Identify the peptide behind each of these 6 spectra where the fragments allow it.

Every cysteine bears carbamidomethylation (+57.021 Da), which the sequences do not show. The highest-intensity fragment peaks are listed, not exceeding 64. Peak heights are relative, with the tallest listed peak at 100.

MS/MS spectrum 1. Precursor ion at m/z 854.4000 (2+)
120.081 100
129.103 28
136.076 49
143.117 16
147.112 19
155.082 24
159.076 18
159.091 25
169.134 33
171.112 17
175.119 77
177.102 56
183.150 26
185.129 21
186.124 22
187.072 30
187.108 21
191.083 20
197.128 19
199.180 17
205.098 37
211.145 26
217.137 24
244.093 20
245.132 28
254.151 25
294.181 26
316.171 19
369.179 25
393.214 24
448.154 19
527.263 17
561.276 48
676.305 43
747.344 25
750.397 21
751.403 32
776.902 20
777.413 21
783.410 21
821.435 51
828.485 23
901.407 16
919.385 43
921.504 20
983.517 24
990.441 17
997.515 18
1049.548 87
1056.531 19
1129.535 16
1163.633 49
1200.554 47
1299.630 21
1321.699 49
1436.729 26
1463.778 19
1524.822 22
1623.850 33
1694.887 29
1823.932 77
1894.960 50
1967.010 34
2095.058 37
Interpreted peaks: no assignments
Putative IDs: unidentified

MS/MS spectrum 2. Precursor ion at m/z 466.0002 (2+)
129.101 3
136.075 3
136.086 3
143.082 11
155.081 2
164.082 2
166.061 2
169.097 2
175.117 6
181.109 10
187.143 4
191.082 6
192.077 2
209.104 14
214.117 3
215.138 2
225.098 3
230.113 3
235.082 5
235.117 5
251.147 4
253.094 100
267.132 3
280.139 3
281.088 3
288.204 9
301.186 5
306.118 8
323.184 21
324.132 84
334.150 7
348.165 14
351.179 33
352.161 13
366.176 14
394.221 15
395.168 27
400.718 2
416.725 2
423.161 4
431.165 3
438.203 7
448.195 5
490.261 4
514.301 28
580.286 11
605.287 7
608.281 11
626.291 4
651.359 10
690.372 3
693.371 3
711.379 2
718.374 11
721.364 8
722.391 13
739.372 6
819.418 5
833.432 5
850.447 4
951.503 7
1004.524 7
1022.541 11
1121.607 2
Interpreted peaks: no assignments
Putative IDs: no confident match

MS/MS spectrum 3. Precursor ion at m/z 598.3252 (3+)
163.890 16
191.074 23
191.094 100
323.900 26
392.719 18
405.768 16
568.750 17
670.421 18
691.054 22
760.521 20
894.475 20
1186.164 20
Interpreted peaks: 405.768 y_8(2+)
Putative IDs: {"YAFAMGREGLLPAALGR": "30%", "other": "70%"}

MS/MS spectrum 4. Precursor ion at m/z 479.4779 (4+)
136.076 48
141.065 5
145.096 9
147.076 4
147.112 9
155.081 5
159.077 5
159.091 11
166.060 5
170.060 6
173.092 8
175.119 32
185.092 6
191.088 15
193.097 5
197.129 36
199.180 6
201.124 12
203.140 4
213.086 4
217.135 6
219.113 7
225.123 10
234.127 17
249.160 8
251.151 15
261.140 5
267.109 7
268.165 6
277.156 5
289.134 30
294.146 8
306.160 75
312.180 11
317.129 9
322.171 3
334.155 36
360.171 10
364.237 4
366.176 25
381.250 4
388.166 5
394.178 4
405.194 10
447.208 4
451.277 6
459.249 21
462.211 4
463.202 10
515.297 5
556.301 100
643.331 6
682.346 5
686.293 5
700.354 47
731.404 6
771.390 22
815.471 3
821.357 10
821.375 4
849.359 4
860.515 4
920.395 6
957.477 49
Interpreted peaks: no assignments
Putative IDs: no confident match

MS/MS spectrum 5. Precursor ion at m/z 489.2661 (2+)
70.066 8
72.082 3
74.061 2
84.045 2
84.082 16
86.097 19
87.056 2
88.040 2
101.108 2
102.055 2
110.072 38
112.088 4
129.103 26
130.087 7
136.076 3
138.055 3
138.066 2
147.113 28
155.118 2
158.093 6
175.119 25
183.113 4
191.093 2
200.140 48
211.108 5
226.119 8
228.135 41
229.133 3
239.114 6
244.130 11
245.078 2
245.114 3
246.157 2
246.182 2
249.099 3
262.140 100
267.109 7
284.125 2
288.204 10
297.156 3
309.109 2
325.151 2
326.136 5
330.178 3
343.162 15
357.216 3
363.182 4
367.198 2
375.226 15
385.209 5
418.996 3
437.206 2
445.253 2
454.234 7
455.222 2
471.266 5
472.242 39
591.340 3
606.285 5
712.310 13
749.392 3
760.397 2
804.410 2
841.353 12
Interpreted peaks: no assignments
Putative IDs: unassigned

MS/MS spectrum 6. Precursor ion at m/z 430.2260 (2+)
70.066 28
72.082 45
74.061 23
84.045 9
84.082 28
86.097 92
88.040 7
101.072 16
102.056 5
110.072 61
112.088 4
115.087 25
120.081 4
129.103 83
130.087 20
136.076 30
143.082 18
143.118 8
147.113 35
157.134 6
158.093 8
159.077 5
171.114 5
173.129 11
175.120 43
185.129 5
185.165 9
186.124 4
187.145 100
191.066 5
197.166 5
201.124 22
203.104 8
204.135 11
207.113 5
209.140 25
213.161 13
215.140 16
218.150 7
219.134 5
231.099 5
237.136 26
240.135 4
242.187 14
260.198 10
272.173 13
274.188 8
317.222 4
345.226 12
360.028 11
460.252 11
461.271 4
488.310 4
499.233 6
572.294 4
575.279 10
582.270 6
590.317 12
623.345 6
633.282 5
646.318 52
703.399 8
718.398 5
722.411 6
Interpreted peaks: no assignments
Putative IDs: no confident match

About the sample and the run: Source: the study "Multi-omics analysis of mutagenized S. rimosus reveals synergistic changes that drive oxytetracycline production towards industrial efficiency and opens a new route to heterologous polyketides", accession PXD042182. This one is from Streptomyces rimosus subsp. rimosus. Proteolytic enzyme: trypsin. For these measurements the instrument was Q Exactive HF. Where isotope peaks gave a fragment's charge, it was converted to its singly charged m/z.